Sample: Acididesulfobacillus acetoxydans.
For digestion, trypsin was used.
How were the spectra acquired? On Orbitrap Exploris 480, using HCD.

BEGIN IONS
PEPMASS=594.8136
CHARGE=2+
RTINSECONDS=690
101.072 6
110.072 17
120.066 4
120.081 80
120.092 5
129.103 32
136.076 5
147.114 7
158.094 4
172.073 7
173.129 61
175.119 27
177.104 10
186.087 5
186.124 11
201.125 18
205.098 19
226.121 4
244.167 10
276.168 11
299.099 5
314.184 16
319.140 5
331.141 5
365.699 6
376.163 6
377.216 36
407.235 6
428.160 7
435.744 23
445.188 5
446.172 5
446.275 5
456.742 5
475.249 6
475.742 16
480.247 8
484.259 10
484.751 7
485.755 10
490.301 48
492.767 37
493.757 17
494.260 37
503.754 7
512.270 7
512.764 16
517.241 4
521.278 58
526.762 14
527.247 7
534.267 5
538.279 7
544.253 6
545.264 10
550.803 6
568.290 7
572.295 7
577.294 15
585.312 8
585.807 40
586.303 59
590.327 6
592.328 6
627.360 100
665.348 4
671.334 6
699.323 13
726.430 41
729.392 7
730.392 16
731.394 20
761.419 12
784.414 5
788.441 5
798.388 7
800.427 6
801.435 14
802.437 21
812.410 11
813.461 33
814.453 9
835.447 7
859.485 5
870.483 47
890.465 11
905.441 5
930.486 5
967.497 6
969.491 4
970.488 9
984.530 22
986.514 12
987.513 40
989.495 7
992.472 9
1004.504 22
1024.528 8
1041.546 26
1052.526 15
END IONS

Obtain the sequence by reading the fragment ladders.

At charge 2+, a precursor m/z of 594.8136 gives a neutral mass of 1187.613 Da.

y ladder (C-terminus first), start = water + proton (19.018):
y1 175.119: +156.101 = R
y2 276.168: +101.049 = T
y3 377.216: +101.048 = T
y4 490.301: +113.085 = L/I
y5 627.360: +137.059 = H
y6 726.430: +99.070 = V
y7 813.461: +87.031 = S
y8 870.483: +57.022 = G
y9 984.530: +114.047 = N
y10 1041.546: +57.016 = G
Mass difference, last y ion to MH+: 147.07 = F

We read the b series from the N-terminus, starting from a proton (1.007):
b2 205.098: +204.091 = a gap that could be F + G
b3 319.140: +114.042 = N
b4 376.163: +57.023 = G
b 699.323: +323.160 = an unresolved gap
b 812.410: +113.087 = L/I
Delta mass, final b ion to full peptide (MH+ minus water): 358.20 = an unresolved gap

The peptide that matches is FGNGSVHLTTR, with a calculated mass of 1187.605 Da. The mass differences alone cannot distinguish L from I.

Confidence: almost certain, 99%
Peak identities:
y5+: 627.360
imm(F): 120.081
precursor-NH3++: 586.303
y10++: 521.278
y4+: 490.301
y8+: 870.483
y6+: 726.430
precursor-H2O++: 585.807
y9++: 492.767
y3+: 377.216
y7+: 813.461
y1+: 175.119
y10+: 1041.546
y8++: 435.744
y9+: 984.530
b2+: 205.098
imm(H): 110.072
y5++: 314.184
y10-NH3++: 512.764
b7+: 699.323
b8+: 812.410
y2+: 276.168
a2+: 177.104
y10-NH3+: 1024.528
internal-GN: 172.073
y10-H2O++: 512.270
a7+: 671.334
b6-H2O+: 544.253
y9-NH3+: 967.497
y7++: 407.235
b4+: 376.163
b5-NH3+: 446.172
b3+: 319.140
a8+: 784.414
b5-H2O+: 445.188
y1-NH3+: 158.094